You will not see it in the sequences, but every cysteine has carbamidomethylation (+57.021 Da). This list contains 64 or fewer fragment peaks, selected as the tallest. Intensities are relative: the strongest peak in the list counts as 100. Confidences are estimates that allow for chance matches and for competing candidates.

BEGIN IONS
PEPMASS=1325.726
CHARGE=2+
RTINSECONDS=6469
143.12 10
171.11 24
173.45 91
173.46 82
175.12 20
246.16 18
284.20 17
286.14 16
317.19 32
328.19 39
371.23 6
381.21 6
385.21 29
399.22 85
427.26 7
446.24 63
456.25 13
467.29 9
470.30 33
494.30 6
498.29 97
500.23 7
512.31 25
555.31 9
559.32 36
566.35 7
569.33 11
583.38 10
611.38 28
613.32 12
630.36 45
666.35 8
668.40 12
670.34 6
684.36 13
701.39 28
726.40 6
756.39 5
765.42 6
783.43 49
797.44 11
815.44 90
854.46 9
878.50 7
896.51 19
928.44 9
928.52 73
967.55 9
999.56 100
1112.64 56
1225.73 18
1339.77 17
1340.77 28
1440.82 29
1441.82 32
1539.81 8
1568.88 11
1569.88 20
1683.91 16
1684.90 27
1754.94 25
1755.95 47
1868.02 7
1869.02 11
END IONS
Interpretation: AVLDVIGDIADQTNLLALNAAIEAAR (0.99)
Chemical formula: C115H196N32O39
Monoisotopic mass: 2649.4337 Da
Intensity explained: 78%
Source protein: Methyl-accepting chemotaxis protein (SMUL_0810, A0AA86DXJ5)
Location: 367-392
Species: Sulfurospirillum multivorans
Measured neutral mass: 2649.437 Da
Labelled peaks:
- 143.12: a(2)
- 171.11: b(2)
- 175.12: y(1)
- 246.16: y(2)
- 284.20: b(3)
- 286.14: int IGD
- 317.19: y(3)
- 328.19: int VLD
- 371.23: a(4)
- 381.21: b(4)-H2O
- 385.21: int DVIG
- 399.22: b(4)
- 427.26: int VLDV
- 446.24: y(4)
- 470.30: a(5)
- 498.29: b(5)
- 559.32: y(5)
- 583.38: a(6)
- 611.38: b(6)
- 630.36: y(6)
- 668.40: b(7)
- 701.39: y(7)
- 765.42: b(8)-H2O
- 783.43: b(8)
- 815.44: y(8)
- 878.50: b(9)-H2O
- 896.51: b(9)
- 928.52: y(9)
- 967.55: b(10)
- 999.56: y(10)
- 1112.64: y(11)
- 1225.73: y(12)
- 1339.77: y(13)
- 1440.82: y(14)
- 1441.82: y(14) 13C
- 1568.88: y(15)
- 1569.88: y(15) 13C
- 1683.91: y(16)
- 1684.90: y(16) 13C
- 1754.94: y(17)
- 1755.95: y(17) 13C
- 1868.02: y(18)
- 1869.02: y(18) 13C

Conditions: Organisms in this study: Sulfurospirillum multivorans and Sulfurospirillum cavolei NBRC 109482. Experimental condition: material: cells; extract: crude extract, short SDS gel cleanup. Digested with trypsin. Setup: Orbitrap Fusion, HCD.